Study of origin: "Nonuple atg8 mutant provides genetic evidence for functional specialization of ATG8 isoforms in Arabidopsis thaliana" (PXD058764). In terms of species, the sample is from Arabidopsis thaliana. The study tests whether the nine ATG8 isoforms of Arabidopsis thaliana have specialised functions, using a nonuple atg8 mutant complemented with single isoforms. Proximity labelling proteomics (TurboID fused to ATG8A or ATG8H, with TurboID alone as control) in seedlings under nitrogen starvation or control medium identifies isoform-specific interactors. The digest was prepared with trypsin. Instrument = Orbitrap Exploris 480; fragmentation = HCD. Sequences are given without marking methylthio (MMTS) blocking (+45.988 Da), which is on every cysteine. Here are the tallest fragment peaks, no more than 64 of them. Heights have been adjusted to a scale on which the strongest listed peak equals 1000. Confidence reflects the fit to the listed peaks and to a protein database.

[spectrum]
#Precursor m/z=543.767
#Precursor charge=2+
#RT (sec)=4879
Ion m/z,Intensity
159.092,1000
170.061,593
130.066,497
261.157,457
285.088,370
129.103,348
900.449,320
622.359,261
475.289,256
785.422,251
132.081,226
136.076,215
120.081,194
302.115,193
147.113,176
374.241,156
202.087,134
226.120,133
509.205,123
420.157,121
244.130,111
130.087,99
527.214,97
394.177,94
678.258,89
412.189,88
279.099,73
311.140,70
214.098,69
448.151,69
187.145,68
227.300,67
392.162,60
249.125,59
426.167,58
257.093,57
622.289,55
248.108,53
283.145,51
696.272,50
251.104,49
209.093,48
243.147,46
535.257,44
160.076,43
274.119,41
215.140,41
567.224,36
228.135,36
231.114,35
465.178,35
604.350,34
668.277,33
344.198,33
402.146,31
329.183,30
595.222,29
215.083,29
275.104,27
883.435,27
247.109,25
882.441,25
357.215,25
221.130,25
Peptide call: WDYFTINK
Posterior probability: 0.99
Modifications: none | Intensity explained: 62% | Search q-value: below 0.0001 | Observed mass: 1085.519 Da | Order not fixed by the main ion series: none
Peak identities:
imm. W 159.092
y2 261.157
y1-H2O 129.103
y7 900.449
y5 622.359
y4 475.289
y6 785.422
imm. Y 136.076
imm. F 120.081
b2 302.115
y1 147.113
y3 374.241
y2-NH3 244.130
y1-NH3 130.087
DYFT internal 527.214
YFT-H2O internal 394.177
YFT internal 412.189
DY internal 279.099
YF internal 311.140
TI-CO internal 187.145
FT internal 249.125
DYF internal 426.167
YF-CO internal 283.145
DY-CO internal 251.104
y2-H2O 243.147
p-NH3²⁺ 535.257
a2 274.119
TI internal 215.140
IN internal 228.135
FT-H2O internal 231.114
b3 465.178
y5-H2O 604.350
TIN internal 329.183
y7-H2O 882.441
y3-NH3 357.215
FT-CO internal 221.130